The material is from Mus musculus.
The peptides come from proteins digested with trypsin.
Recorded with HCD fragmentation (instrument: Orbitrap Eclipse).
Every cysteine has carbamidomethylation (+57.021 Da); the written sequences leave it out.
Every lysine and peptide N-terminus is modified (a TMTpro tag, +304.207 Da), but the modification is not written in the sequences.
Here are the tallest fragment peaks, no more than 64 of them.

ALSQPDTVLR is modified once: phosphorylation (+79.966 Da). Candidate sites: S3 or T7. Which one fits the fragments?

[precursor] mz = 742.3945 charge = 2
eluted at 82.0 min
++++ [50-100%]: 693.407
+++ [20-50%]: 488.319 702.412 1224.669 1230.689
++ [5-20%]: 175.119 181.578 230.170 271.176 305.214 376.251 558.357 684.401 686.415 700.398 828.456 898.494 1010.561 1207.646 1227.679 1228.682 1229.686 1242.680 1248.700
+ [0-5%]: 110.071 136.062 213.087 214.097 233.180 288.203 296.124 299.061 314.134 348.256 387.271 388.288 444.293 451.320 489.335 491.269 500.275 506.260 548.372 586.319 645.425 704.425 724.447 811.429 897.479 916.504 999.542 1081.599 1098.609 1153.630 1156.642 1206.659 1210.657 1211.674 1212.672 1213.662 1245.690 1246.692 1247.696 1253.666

Modification site S3, peptide ALS(ph)QPDTVLR. The fragment evidence, y4 at 488.319, y6 at 700.398 and y7 at 828.456, agrees with S3 but not with T7.

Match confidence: 99%
Interpreted peaks:
175.12,y1
213.09,int(PD)
271.18,y2-NH3
288.20,y2
296.12,int(PDT-H2O)
305.21,cleaved tag
314.13,int(PDT)
348.26,a1
376.25,b1
387.27,y3
488.32,y4
489.34,b2
558.36,b3-H3PO4
586.32,y5-NH3
686.42,b4-H3PO4
693.41,p-H3PO4++
700.40,y6
811.43,y7-NH3
828.46,y7
897.48,y8-H3PO4
898.49,b6-H3PO4
999.54,b7-H3PO4
1010.56,y9-H3PO4
1098.61,b8-H3PO4